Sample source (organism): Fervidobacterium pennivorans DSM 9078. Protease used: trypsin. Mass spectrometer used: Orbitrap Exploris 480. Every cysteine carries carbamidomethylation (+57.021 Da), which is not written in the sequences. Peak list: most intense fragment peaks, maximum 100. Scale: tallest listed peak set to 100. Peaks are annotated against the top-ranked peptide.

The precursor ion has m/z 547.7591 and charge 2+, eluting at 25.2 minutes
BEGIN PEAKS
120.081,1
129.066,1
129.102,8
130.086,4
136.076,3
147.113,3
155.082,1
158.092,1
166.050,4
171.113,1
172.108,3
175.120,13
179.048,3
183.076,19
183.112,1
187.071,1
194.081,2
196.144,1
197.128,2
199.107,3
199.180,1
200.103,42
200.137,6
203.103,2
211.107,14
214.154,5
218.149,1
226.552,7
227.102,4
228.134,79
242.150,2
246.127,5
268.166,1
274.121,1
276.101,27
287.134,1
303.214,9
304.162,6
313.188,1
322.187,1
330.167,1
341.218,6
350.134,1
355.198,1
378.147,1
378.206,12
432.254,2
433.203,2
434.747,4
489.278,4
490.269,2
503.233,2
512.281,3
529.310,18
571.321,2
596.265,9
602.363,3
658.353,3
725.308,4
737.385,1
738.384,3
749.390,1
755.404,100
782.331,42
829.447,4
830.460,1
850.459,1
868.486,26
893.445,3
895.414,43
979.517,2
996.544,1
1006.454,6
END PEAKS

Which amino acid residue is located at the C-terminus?
Arginine [R].

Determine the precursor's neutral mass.
Using (m/z − 1.00728) × 2, the mass is 1093.504 Da.

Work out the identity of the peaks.
175.120	y1
304.162	y2
433.203	y3
596.265	y4
725.308	y5
782.331	y6
895.414	y7
200.103	b2
313.188	b3
158.092	y1-NH3
287.134	y2-NH3
1006.454	y8-NH3
503.233	y8-H2O++
183.076	b2-NH3
172.108	a2
350.134	int GEY
136.076	immonium Y

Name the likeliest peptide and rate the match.
AQIGEYEER
Est. probability: 0.99

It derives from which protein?
protein-glutamate O-methyltransferase (Ferpe_1382, H9UD63), residues 167 to 175.

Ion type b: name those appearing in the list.
b2 and b3.

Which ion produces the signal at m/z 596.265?
m/z 596.265 = y4; the last 4 residues (YEER), charge 1+.

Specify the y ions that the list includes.
y1, y2, y3, y4, y5, y6 and y7.